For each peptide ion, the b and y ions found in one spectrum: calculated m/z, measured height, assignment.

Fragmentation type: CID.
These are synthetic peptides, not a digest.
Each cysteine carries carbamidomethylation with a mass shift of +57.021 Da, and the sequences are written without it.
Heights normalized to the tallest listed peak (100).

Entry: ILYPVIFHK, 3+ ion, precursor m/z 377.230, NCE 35
<pre>
    147.113 1 "y1+"
    216.124 1 "y3++"
    227.175 14 "b2+"
    272.666 2 "y4++"
    284.172 1 "y2+"
    322.200 1 "y5++"
    370.726 7 "y6++"
    390.239 1 "b3+"
    431.240 7 "y3+"
    452.258 100 "y7++"
    487.292 3 "b4+"
    492.289 1 "b8++"
    508.800 38 "y8++"
    544.324 6 "y4+"
    586.360 5 "b5+"
    643.393 1 "y5+"
    699.444 1 "b6+"
    740.445 6 "y6+"
    846.512 1 "b7+"
    903.509 1 "y7+"
</pre>

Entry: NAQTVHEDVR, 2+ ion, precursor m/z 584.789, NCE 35
<pre>
    175.119 2 "y1+"
    186.087 1 "b2+"
    274.187 73 "y2+"
    314.146 4 "b3+"
    328.162 1 "y5++"
    377.696 1 "y6++"
    389.214 2 "y3+"
    415.194 2 "b4+"
    428.220 1 "y7++"
    448.199 1 "b8++"
    492.249 8 "y8++"
    514.262 2 "b5+"
    518.257 6 "y4+"
    527.767 6 "y9++"
    651.321 4 "b6+"
    655.316 25 "y5+"
    754.384 9 "y6+"
    780.363 3 "b7+"
    855.432 18 "y7+"
    895.390 100 "b8+"
    983.490 4 "y8+"
    994.459 2 "b9+"
    1054.528 1 "y9+"
</pre>

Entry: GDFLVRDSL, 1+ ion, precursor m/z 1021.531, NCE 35
<pre>
    320.124 1 "b3+"
    334.161 1 "y3+"
    433.208 2 "b4+"
    490.262 1 "y4+"
    532.277 2 "b5+"
    589.330 1 "y5+"
    688.378 4 "b6+"
    702.414 1 "y6+"
    803.405 8 "b7+"
    849.483 100 "y7+"
    890.437 2 "b8+"
    964.510 1 "y8+"
</pre>

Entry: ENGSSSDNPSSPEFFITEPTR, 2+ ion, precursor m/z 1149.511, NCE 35
<pre>
    373.219 13 "y3+"
    475.178 1 "b5+"
    502.262 7 "y4+"
    562.210 1 "b6+"
    603.310 19 "y5+"
    662.333 1 "y11++"
    677.237 3 "b7+"
    716.394 19 "y6+"
    754.375 1 "y13++"
    791.280 8 "b8+"
    811.396 1 "y14++"
    863.462 21 "y7+"
    888.333 2 "b9+"
    912.426 1 "y16++"
    955.942 4 "y17++"
    975.365 5 "b10+"
    999.458 3 "y18++"
    1010.531 13 "y8+"
    1027.969 14 "y19++"
    1062.397 19 "b11+"
    1084.990 1 "y20++"
    1139.573 1 "y9+"
    1236.626 100 "y10+"
    1288.492 2 "b13+"
    1323.658 22 "y11+"
    1410.690 6 "y12+"
    1435.561 5 "b14+"
    1507.743 66 "y13+"
    1582.629 5 "b15+"
    1621.786 16 "y14+"
    1695.713 6 "b16+"
    1736.813 3 "y15+"
    1796.761 3 "b17+"
    1823.845 3 "y16+"
    1910.877 1 "y17+"
    1925.804 10 "b18+"
    1997.909 1 "y18+"
</pre>